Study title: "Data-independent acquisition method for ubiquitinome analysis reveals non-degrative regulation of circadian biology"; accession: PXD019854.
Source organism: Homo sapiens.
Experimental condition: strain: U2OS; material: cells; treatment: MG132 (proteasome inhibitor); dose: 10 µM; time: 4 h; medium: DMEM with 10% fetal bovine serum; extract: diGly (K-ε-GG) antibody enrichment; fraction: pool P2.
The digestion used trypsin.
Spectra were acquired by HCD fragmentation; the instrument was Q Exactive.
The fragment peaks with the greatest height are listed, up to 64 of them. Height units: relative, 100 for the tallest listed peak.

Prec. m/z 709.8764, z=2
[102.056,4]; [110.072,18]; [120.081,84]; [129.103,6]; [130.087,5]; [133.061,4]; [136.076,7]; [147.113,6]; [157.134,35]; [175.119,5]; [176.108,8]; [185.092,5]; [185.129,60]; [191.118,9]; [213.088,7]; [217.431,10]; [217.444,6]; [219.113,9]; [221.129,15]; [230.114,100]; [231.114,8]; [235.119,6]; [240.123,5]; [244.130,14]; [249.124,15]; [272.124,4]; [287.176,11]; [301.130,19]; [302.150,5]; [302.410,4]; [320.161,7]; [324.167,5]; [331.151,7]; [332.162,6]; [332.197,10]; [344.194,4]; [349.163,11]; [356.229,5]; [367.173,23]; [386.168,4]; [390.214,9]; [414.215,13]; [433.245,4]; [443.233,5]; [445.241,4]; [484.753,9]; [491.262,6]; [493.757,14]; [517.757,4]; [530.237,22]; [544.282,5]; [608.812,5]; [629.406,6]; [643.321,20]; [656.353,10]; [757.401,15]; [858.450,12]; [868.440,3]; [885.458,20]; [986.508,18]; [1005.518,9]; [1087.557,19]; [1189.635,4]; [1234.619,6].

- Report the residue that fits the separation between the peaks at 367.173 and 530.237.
  A residue mass of 163.063, that of tyrosine (Y), matches the observed gap of 163.064.

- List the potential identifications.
  IAFTTK(gg)IYHPN (high)

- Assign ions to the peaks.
  y2 at 230.114, imm(F) at 120.081, b2 at 185.129, a2 at 157.134, y3 at 367.173, y4 at 530.237, y6 at 885.458, y5 at 643.321, internal YH at 301.130, y8 at 1087.557, y7 at 986.508, imm(H) at 110.072, internal FT at 249.124, internal FT-CO at 221.129, y7 2+ at 493.757, internal IYH at 414.215, y3-H2O at 349.163, internal K(gg)IYH at 656.353, b3 at 332.197, internal AF at 219.113, internal AF-CO at 191.118, y7-H2O 2+ at 484.753, internal FT-H2O at 231.114, imm(Y) at 136.076, internal AFT at 320.161, y2-NH3 at 213.088, internal HP at 235.119, y9 at 1234.619, internal K(gg)I at 356.229, internal AFT-H2O at 302.150, y8 2+ at 544.282, y9-H2O 2+ at 608.812, y6 2+ at 443.233, y1 at 133.061, internal TK(gg) at 344.194, b9 at 1189.635, b4 at 433.245, internal TTK(gg) at 445.241, y6-NH3 at 868.440

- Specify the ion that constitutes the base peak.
  The ion y2 gives the peak at m/z 230.114; it corresponds to the last 2 residues (PN), charge 1+.

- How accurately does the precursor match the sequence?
  The mass error is +2.0 ppm, as the calculated m/z is 709.8750.

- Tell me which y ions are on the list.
  y1, y2, y3, y4, y5, y6, y7, y8 and y9.